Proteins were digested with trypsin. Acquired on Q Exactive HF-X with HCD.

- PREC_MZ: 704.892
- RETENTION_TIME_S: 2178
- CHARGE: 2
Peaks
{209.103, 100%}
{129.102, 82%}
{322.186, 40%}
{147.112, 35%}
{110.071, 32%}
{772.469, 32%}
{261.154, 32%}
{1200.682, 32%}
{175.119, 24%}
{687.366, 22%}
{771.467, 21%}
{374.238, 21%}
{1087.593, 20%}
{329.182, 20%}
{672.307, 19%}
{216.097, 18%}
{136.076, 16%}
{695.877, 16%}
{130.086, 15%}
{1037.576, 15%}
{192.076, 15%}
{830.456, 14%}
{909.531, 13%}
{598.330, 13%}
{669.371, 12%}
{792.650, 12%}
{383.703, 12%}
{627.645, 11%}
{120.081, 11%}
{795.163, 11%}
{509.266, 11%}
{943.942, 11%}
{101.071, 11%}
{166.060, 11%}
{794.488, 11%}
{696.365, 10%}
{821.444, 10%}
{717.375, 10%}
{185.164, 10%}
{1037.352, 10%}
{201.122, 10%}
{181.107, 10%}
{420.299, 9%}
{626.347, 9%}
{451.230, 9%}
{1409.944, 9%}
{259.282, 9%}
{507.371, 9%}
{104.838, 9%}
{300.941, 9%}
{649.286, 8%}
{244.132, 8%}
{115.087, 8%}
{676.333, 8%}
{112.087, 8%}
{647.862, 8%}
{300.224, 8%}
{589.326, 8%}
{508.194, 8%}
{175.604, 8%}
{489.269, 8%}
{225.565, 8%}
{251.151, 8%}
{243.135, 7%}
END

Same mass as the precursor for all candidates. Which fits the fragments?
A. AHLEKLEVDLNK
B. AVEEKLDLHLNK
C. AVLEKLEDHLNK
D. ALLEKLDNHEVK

Candidate A, AHLEKLEVDLNK. Matched b and y fragment ions: 13 for A, 4 for B, 4 for C and 2 for D.

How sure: 0.99
Peak identities: 110.07 is immonium H, 129.10 is y1-H2O, 130.09 is y1-NH3, 147.11 is y1, 181.11 is a2, 209.10 is b2, 244.13 is y2-NH3, 251.15 is internal HL, 261.15 is y2, 322.19 is b3, 374.24 is y3, 451.23 is b4, 489.27 is y4, 509.27 is b9-H2O++, 669.37 is y11++, 695.88 is prec-H2O++, 717.38 is y6, 821.44 is b7, 830.46 is y7, 1087.59 is y9, 1200.68 is y10